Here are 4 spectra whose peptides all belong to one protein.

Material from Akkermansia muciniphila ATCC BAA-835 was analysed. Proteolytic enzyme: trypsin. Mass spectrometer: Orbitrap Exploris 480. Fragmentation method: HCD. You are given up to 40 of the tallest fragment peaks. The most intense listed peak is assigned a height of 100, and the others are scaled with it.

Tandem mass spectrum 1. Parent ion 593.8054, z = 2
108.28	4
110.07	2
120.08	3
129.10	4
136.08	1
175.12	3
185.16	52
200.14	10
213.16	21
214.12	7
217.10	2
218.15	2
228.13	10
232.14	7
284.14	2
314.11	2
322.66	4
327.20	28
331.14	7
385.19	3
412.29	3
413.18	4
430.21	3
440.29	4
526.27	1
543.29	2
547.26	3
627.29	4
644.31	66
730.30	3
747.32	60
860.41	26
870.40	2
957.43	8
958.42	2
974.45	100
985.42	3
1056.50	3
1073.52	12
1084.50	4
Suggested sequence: IVNLCPWEGR - confident, 99%
Peak annotations: 175.12 y1 | 185.16 a2 | 200.14 internal NL-CO | 213.16 b2 | 214.12 internal VN | 217.10 internal LC | 228.13 internal NL | 232.14 y2 | 284.14 internal PW | 322.66 y5++ | 327.20 b3 | 331.14 internal NLC | 412.29 a4 | 413.18 internal PWE | 430.21 internal VNLC | 440.29 b4 | 526.27 b5-NH3 | 543.29 b5 | 547.26 y4 | 627.29 y5-NH3 | 644.31 y5 | 730.30 y6-NH3 | 747.32 y6 | 860.41 y7 | 957.43 y8-NH3 | 974.45 y8 | 1056.50 y9-NH3 | 1073.52 y9

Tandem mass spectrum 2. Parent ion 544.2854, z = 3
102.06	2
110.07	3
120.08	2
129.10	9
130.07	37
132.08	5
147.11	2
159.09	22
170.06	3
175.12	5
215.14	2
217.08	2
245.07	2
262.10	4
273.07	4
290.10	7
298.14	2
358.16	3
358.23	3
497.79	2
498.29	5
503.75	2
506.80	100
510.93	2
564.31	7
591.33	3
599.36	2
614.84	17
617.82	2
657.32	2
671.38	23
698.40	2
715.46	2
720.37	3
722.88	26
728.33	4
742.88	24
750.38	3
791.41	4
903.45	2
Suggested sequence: WCLTDPAEVTIARR - confident, 99%
Peak annotations: 102.06 imm. E | 159.09 imm. W | 175.12 y1 | 215.14 internal LT | 217.08 internal TD | 262.10 a2 | 290.10 b2 | 298.14 internal PAE | 358.23 y6++ | 497.79 y9-H2O++ | 498.29 y9-NH3++ | 506.80 y9++ | 564.31 y10++ | 599.36 y5-NH3 | 614.84 y11++ | 671.38 y12++ | 715.46 y6 | 722.88 y13++

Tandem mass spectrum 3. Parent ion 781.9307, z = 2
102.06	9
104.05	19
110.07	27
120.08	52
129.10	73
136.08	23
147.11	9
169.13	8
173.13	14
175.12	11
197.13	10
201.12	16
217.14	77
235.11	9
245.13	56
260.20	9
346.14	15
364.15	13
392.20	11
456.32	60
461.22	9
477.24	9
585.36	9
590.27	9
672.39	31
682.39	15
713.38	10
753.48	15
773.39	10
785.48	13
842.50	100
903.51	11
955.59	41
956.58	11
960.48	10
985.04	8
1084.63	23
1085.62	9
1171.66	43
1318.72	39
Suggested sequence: MLFSELGLSEPVLK - confident, 99%
Peak annotations: 102.06 imm. E | 104.05 imm. M | 120.08 imm. F | 129.10 y1-H2O | 147.11 y1 | 169.13 internal PV-CO | 173.13 internal LS-CO | 197.13 internal PV | 201.12 internal LS | 217.14 a2 | 235.11 internal FS | 245.13 b2 | 260.20 y2 | 346.14 internal FSE-H2O | 364.15 internal FSE | 392.20 b3 | 456.32 y4 | 461.22 b4-H2O | 477.24 internal LFSE | 585.36 y5 | 590.27 b5-H2O | 672.39 y6 | 785.48 y7 | 842.50 y8 | 955.59 y9 | 960.48 b9-H2O | 1084.63 y10 | 1171.66 y11 | 1318.72 y12

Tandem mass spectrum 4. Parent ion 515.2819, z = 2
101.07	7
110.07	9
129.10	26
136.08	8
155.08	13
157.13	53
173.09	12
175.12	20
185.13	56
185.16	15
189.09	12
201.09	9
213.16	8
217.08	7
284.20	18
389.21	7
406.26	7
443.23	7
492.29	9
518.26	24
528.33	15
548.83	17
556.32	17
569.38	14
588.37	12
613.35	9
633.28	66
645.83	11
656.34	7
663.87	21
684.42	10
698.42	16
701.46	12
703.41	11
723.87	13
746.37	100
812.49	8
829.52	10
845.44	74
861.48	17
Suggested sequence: ALVLDEVDR - confident, 99%
Peak annotations: 157.13 a2 | 175.12 y1 | 185.13 b2 | 185.16 internal LV-CO | 213.16 internal LV | 284.20 b3 | 389.21 y3 | 518.26 y4 | 633.28 y5 | 746.37 y6 | 845.44 y7

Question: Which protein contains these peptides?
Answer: DEAD/DEAH box helicase domain protein (Amuc_2025, B2UP64).

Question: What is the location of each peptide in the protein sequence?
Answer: MLFSELGLSEPVLK (1-14), ALVLDEVDR (145-153), IVNLCPWEGR (166-175), WCLTDPAEVTIARR (194-207).

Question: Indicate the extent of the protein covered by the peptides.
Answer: 12% (47 of 400 residues).